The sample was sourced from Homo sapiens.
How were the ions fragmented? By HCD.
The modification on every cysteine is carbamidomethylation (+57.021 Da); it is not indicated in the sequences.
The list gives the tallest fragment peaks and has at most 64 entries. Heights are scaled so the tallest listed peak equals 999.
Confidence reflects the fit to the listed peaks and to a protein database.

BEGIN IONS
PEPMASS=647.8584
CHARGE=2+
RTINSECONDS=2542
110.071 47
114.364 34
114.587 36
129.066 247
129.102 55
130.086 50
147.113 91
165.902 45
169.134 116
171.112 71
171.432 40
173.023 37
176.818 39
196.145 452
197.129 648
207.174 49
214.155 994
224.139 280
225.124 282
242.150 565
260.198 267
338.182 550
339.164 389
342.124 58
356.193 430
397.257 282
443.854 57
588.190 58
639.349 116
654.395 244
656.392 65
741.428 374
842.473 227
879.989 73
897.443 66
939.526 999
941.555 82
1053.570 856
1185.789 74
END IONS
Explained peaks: 147.113 is y1, 260.198 is y2, 397.257 is y3, 654.395 is y6, 741.428 is y7, 842.473 is y8, 939.526 is y9, 1053.570 is y10, 242.150 is b2, 356.193 is b3, 129.102 is y1-H2O, 130.086 is y1-NH3, 224.139 is b2-H2O, 225.124 is b2-NH3, 338.182 is b3-H2O, 339.164 is b3-NH3, 214.155 is a2, 639.349 is prec-NH3++, 110.071 is H immonium
ID: QINPTSGSLHLK (confidence 99%)
Monoisotopic mass: 1293.7041 Da
Explained intensity: 75%
From protein: Protocadherin beta-7 (PCDHB7, Q9Y5E2)
Residues: 293-304
Organism: Homo sapiens
Precursor neutral mass: 1293.702 Da
Residues whose order the peaks leave open: Q1-I2, G7-L9